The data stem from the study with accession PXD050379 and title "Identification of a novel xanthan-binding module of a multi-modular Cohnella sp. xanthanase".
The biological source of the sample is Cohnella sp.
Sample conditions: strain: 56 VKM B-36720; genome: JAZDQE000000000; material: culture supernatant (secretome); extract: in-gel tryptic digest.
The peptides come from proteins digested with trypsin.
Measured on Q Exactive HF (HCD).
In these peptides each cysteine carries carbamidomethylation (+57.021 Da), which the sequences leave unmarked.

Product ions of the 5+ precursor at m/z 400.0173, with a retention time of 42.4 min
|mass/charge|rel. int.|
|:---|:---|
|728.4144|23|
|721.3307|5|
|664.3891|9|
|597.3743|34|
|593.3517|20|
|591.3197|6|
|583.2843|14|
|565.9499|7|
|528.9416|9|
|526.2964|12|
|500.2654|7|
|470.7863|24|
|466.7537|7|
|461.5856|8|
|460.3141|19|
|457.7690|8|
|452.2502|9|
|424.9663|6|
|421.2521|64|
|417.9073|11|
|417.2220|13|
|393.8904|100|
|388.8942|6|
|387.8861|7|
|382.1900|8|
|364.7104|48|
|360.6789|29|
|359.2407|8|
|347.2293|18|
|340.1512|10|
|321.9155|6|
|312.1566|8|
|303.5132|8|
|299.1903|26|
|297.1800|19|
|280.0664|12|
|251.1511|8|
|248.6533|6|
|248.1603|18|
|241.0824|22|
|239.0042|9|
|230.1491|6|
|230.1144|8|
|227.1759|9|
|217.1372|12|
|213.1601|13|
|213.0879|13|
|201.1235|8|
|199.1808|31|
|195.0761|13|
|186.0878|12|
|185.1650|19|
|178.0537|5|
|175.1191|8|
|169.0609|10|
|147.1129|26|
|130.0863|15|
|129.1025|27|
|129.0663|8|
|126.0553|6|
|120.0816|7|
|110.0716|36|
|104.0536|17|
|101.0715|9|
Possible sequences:
1. LIGQSDMSHIHIAPHALR, 0.99
Modifications: none
Chemical formula: C87H142N28O24S
Error: +1.4 ppm
Explained intensity: 21%
Backbone bonds with an ion: 11 of 17
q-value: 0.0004
Precursor neutral mass: 1995.050 Da
Assignments: Imm-Q = 101.0715 | Imm-M = 104.0536 | Imm-H = 110.0716 | y1 = 175.1191 | a2 = 199.1808 | b2 = 227.1759 | y4 2+ = 248.6533 | y5 2+ = 297.1800 | y3 = 359.2407 | y10 3+ = 388.8942 | y11 3+ = 417.9073 | y8 2+ = 457.7690 | y12 3+ = 461.5856 | y14 3+ = 528.9416 | y5 = 593.3517 | y6 = 664.3891